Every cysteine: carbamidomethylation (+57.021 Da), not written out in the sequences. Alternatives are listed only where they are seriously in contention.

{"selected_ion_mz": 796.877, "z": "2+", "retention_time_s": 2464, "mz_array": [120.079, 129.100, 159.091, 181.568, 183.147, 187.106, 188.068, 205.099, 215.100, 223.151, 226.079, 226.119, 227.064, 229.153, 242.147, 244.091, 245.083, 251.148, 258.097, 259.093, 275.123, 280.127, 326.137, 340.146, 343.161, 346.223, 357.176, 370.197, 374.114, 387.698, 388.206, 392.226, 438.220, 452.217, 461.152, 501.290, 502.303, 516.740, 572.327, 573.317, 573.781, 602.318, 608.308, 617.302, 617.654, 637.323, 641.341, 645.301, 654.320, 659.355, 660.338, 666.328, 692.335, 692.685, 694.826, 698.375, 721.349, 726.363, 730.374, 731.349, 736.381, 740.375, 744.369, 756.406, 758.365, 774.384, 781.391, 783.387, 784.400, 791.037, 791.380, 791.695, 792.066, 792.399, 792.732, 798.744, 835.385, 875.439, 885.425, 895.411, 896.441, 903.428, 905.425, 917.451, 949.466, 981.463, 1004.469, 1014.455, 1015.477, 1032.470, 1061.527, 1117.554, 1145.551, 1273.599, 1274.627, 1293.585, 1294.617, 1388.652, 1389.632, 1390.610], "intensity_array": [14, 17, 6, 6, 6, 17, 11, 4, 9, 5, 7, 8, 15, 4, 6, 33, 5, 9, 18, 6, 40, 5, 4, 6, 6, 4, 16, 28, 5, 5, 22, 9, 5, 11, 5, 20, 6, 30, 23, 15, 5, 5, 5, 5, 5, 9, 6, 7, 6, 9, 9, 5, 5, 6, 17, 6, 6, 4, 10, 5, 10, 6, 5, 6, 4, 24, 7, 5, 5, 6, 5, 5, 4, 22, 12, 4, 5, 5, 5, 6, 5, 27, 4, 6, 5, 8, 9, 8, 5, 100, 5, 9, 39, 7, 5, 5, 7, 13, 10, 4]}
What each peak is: 275.12 b2 | 388.21 b3 | 501.29 b4 | 572.33 b5 | 659.36 b6 | 774.38 b7 | 387.70 b7^2 | 903.43 b8 | 452.22 b8^2 | 1032.47 b9 | 516.74 b9^2 | 1145.55 b10 | 1273.60 b11 | 1388.65 b12 | 694.83 b12^2 | 187.11 y2-H2O | 370.20 b3-H2O | 641.34 b6-H2O | 885.43 b8-H2O | 1014.46 b9-H2O | 1004.47 a9 | 1117.55 a10 | 215.10 internal DV | 242.15 internal IQ | 244.09 internal QD | 251.15 internal HL | 259.09 internal EE | 343.16 internal QDV | 357.18 internal IQD | 461.15 internal SDEE
Possible identities: {"HHLLASDEEIQDVS": "confident"}
PTMs: none
Monoisotopic mass: 1591.7478 Da
Share of listed intensity explained: 54%
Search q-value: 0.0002
Stretches of unproven order: V13-S14

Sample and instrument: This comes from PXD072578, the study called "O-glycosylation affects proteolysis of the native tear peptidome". In terms of species, the sample is from Homo sapiens. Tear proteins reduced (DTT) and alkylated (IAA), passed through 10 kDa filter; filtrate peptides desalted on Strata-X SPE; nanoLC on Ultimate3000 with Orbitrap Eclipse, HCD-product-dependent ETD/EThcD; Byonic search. Sample conditions: material: tear fluid; extract: endogenous peptides (10 kDa filtrate). Proteolytic digestion was not part of the sample preparation. Instrument used: Orbitrap Eclipse. Fragmentation used: HCD.